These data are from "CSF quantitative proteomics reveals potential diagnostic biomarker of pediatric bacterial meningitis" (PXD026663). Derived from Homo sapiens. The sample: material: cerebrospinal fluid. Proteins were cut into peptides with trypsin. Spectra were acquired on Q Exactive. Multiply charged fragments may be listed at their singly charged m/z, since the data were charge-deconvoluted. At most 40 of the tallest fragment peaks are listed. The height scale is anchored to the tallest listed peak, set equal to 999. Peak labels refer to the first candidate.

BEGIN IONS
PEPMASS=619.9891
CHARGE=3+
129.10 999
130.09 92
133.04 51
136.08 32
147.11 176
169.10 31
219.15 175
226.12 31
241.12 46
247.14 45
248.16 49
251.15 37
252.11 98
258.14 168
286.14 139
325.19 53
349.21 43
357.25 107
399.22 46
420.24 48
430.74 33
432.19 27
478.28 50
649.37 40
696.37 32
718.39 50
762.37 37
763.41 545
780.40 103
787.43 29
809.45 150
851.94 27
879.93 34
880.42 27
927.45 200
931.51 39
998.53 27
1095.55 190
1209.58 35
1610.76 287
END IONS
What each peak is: 147.11 [y(1) +K] | 248.16 [y(2) +T] | 349.21 [y(3) +T] | 420.24 [y(4) +A] | 780.40 [y(7) +C[Carbamidomethyl]SL] | 927.45 [y(8) +F] | 1095.55 [y(10) +PA] | 1209.58 [y(11) +N] | 286.14 [b(2) +[Carbamidomethyl]-VE] | 399.22 [b(3) +L] | 649.37 [b(5) +LH] | 325.19 [b(5)^2] | 763.41 [b(6) +N] | 430.74 [b(7)^2 +P] | 931.51 [b(8) +A] | 130.09 [y(1)-NH3] | 762.37 [y(7)-H2O] | 129.10 [a(1)] | 258.14 [a(2)] | 169.10 [int(PA)] | 251.15 [int(LH)] | 252.11 [int(HN)] | 432.19 [int(C[Carbamidomethyl]SLA)] | 478.28 [int(LLHN)] | 133.04 [Imm-C(cam)]
Candidate peptides: {"[Carbamidomethyl]-VELLHNPAFC[Carbamidomethyl]SLATTK": 0.80, "VE[Carbamidomethyl]LLHNPAFC[Carbamidomethyl]SLATTK": 0.10}
From protein: Complement C3 (C3, P01024)
Position in protein: 864-879